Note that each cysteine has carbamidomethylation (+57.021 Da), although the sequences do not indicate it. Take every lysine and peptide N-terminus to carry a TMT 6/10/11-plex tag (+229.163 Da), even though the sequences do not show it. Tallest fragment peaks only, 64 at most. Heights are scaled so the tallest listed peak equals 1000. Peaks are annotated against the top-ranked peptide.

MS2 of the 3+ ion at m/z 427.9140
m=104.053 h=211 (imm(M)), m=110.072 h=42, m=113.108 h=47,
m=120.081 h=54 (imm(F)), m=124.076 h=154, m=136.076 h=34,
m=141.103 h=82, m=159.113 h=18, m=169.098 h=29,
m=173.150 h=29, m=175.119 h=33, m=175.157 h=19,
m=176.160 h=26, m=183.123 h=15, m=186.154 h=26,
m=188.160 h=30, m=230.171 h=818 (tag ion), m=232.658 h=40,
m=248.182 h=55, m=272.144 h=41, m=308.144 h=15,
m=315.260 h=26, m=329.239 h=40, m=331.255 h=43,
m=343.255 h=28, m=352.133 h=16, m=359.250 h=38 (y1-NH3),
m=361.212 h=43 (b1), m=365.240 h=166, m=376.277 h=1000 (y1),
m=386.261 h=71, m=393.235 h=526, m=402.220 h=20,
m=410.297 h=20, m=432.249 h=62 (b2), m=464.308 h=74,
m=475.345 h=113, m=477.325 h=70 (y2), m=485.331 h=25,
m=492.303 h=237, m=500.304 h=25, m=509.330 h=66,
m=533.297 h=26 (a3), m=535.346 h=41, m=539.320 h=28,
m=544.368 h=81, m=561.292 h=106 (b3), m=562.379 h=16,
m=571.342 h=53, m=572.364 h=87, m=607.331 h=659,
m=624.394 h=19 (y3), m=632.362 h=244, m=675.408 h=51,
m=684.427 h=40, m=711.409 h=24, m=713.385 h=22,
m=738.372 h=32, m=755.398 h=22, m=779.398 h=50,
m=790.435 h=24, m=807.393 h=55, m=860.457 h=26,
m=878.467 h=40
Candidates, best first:
1. MAEPFTK: 0.95
Modified residues: only the fixed ones
Molecular formula: C53[13C]8H98N10[15N]2O15S
Calculated monoisotopic mass: 1280.7204 Da
Share of listed intensity explained: 39%
Bond coverage: 6 of 6
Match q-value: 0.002
Source protein: Exportin-5 (XPO5, Q9HAV4)
Residues: 795-801
Species: Homo sapiens

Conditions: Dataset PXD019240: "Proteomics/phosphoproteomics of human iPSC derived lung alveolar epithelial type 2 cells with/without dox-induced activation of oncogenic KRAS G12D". The analysed material came from Homo sapiens. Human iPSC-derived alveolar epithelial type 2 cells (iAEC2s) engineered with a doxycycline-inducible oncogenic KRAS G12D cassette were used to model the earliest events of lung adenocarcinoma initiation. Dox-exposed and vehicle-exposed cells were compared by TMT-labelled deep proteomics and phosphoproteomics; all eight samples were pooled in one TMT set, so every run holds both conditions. Experimental condition: strain: iPSC line with NKX2-1 GFP and SFTPC tdTomato reporters; material: iPSC-derived alveolar epithelial type 2 cells; genotype: doxycycline-inducible KRAS G12D in AAVS1; extract: whole proteome; tmt mix: doxycycline vs vehicle. Proteolysis: trypsin. The data come from Q Exactive HF-X. The software merged each recognised isotope cluster into one peak at charge 1.